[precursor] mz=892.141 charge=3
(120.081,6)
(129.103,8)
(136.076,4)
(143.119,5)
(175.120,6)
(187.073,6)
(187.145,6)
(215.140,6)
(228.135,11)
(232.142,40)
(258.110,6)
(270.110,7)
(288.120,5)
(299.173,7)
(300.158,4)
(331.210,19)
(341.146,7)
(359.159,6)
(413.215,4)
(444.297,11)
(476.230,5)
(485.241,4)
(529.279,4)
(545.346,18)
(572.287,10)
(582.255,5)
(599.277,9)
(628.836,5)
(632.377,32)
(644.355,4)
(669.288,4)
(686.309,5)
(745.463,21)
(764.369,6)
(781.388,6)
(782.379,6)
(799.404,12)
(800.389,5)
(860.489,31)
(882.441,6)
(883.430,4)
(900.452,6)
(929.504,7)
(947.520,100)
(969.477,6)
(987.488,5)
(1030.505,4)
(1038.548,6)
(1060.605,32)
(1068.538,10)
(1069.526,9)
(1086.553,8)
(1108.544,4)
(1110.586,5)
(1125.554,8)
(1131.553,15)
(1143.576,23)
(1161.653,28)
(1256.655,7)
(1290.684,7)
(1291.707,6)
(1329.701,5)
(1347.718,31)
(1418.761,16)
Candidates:
1. INANGESITSVGIAGETISDLSTLVGR - 0.99
Mods: none
Molecular formula: C112H192N32O43
Theoretical neutral mass: 2673.3821 Da
Bonds covered: 24 of 26
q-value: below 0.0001
Measured neutral mass: 2673.401 Da
Peak assignments: y1 = 175.120, y2 = 232.142, y3 = 331.210, y4 = 444.297, y5 = 545.346, y6 = 632.377, y7 = 745.463, y8 = 860.489, y9 = 947.520, y10 = 1060.605, y11 = 1161.653, y12 = 1290.684, y13 = 1347.718, y14 = 1418.761, b2 = 228.135, b3 = 299.173, b4 = 413.215, b6 = 599.277, b7 = 686.309, b8 = 799.404, b9 = 900.452, b10 = 987.488, b11 = 1086.553, b12 = 1143.576, b13 = 1256.655, y9-H2O = 929.504, y13-H2O = 1329.701, b6-NH3 = 582.255, b7-NH3 = 669.288, b8-H2O = 781.388, b8-NH3 = 782.379, b9-H2O = 882.441, b9-NH3 = 883.430, b10-H2O = 969.477, b11-H2O = 1068.538, b11-NH3 = 1069.526, b12-H2O = 1125.554, int. GE = 187.073, int. IT-CO = 187.145, int. IT = 215.140, int. AGE = 258.110, int. GET-H2O = 270.110, int. GET = 288.120, int. AGET = 359.159

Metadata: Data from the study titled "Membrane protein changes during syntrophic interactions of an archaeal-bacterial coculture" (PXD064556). Species listed for the study: Nitratidesulfovibrio vulgaris str. Hildenborough and Methanococcus maripaludis S2. Experimental condition: material: whole cells; medium: CCMA medium, anaerobic, 37 °C; time: stationary phase. Protein cleavage by trypsin. Mass spectrometer Orbitrap Exploris 480, fragmentation HCD.